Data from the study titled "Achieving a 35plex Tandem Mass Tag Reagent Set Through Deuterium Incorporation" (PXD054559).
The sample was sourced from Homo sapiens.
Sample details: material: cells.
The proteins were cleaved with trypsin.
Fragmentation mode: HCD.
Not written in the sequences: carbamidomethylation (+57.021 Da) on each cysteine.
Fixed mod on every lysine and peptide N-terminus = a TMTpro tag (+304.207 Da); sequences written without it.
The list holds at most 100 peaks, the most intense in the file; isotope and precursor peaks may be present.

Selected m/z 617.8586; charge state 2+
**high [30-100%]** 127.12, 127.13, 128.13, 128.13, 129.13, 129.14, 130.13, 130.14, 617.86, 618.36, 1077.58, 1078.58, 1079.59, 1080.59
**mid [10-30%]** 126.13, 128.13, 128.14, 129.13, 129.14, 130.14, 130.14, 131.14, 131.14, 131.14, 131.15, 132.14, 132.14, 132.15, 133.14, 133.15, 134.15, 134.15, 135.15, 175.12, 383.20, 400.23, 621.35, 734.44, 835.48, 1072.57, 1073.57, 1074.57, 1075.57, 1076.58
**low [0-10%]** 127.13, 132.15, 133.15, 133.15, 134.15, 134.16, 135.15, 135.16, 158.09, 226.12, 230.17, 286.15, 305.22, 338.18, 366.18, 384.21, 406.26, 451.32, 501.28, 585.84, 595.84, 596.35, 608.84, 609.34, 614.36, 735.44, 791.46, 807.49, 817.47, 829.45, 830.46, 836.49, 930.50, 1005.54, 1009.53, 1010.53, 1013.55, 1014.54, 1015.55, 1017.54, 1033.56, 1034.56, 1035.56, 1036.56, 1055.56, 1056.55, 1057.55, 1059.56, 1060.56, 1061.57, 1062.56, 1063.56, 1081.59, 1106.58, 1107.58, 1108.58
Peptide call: TSQLTPQR (0.99)
PTMs: only the fixed ones
Calculated monoisotopic mass: 1233.7002 Da
Intensity explained: 67%
Organism: Homo sapiens
Order taken from the database: S2-Q3, P6-Q7
Peaks accounted for: 126.13 [reporter ion], 127.12 [reporter ion], 127.13 [reporter ion], 127.13 [reporter ion], 128.13 [reporter ion], 128.13 [reporter ion], 128.13 [reporter ion], 128.14 [reporter ion], 129.13 [reporter ion], 129.13 [reporter ion], 129.14 [reporter ion], 129.14 [reporter ion], 130.13 [reporter ion], 130.14 [reporter ion], 130.14 [reporter ion], 130.14 [reporter ion], 131.14 [reporter ion], 131.14 [reporter ion], 131.14 [reporter ion], 131.15 [reporter ion], 132.14 [reporter ion], 132.14 [reporter ion], 132.15 [reporter ion], 132.15 [reporter ion], 133.14 [reporter ion], 133.15 [reporter ion], 133.15 [reporter ion], 133.15 [reporter ion], 134.15 [reporter ion], 134.15 [reporter ion], 134.15 [reporter ion], 134.16 [reporter ion], 135.15 [reporter ion], 135.15 [reporter ion], 135.16 [reporter ion], 158.09 [y1-NH3], 175.12 [y1], 286.15 [y2-NH3], 305.22 [intact tag], 383.20 [y3-NH3], 384.21 [y3-NH3 13C], 400.23 [y3], 406.26 [b1], 501.28 [y4], 614.36 [y5], 617.86 [prec++], 618.36 [prec++ 13C], 621.35 [b3], 734.44 [b4], 735.44 [b4 13C], 807.49 [a5], 817.47 [b5-H2O], 829.45 [y7], 830.46 [y7 13C], 835.48 [b5], 836.49 [b5 13C]